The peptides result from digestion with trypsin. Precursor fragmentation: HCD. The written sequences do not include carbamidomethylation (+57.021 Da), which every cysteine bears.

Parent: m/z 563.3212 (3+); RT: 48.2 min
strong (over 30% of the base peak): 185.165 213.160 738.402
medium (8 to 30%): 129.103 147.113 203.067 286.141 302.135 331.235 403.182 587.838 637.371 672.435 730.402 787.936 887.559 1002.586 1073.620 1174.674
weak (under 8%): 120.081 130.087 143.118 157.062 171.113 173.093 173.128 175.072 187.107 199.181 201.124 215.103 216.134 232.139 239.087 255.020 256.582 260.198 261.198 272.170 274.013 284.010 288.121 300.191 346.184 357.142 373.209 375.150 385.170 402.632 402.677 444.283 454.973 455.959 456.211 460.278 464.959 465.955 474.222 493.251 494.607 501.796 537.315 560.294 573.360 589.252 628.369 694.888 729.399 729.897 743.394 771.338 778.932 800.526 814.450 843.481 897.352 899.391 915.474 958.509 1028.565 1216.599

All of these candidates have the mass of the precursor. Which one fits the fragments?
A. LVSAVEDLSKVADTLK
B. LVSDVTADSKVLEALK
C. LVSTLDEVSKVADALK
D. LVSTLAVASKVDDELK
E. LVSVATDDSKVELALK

Candidate B. Matched b and y ions: 7 for A, 21 for B, 8 for C, 7 for D and 15 for E.

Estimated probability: 99%
Fragment assignments: y1-18 = 129.10 | y1-17 = 130.09 | y1 = 147.11 | TA internal = 173.09 | VT-28 internal = 173.13 | SD-28 internal = 175.07 | a2 = 185.17 | VS internal = 187.11 | VT internal = 201.12 | SD internal = 203.07 | b2 = 213.16 | DV internal = 215.10 | SK internal = 216.13 | y2 = 260.20 | TAD internal = 288.12 | b3 = 300.19 | VSD internal = 302.14 | y3 = 331.24 | TADS internal = 375.15 | SDVT internal = 403.18 | y8^2+ = 444.28 | y4 = 460.28 | y9^2+ = 501.80 | y10^2+ = 537.32 | y5 = 573.36 | y11^2+ = 587.84 | y12-18^2+ = 628.37 | y12^2+ = 637.37 | y6 = 672.44 | y13^2+ = 694.89 | y14-18^2+ = 729.40 | y14-17^2+ = 729.90 | y14^2+ = 738.40 | y15-18^2+ = 778.93 | y15^2+ = 787.94 | y7 = 800.53 | y8 = 887.56 | y9 = 1002.59 | y10 = 1073.62 | y11 = 1174.67